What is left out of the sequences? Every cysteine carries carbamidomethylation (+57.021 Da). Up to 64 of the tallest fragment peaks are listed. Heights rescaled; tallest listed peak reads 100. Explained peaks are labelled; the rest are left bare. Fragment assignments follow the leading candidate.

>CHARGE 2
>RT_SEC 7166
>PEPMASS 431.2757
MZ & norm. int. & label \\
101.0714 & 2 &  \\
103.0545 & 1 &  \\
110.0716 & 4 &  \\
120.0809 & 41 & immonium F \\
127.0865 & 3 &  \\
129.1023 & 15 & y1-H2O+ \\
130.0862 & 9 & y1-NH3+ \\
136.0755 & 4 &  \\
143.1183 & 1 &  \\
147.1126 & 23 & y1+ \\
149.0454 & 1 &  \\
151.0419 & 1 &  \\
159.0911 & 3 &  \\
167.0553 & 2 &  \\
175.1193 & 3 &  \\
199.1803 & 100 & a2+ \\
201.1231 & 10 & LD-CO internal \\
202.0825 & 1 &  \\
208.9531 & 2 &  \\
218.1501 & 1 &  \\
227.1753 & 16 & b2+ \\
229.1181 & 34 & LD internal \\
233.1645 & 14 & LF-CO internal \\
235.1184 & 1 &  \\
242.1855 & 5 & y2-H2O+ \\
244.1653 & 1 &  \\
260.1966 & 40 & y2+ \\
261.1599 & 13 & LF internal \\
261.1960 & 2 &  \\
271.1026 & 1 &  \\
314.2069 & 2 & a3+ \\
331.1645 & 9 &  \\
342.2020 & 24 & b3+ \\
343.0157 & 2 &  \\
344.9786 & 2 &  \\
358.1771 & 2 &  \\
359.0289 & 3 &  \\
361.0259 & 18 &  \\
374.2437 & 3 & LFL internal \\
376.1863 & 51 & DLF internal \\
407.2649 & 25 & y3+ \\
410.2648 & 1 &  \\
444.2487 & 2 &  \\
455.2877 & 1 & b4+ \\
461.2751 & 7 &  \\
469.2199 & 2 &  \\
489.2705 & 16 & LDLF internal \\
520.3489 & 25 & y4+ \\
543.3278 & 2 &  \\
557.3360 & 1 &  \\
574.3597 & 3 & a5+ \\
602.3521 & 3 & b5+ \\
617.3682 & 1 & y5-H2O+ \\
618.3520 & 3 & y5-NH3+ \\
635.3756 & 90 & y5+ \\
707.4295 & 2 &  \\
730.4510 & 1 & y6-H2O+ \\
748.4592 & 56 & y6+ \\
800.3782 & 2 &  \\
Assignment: LLDLFLK 99%
Molecular formula: C43H72N8O10
Monoisotopic mass: 860.5371 Da
Precursor mass error: -0.3 ppm
Matched intensity: 87%
Backbone bonds with an ion: 6 of 6
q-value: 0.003
Precursor neutral mass: 860.537 Da
Order taken from the database: none

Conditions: The sample derives from Mus musculus. Sample conditions: genotype: wild type; material: kidney; extract: integral membrane fraction (carbonate-extracted); time: adult. Cleavage enzyme: trypsin.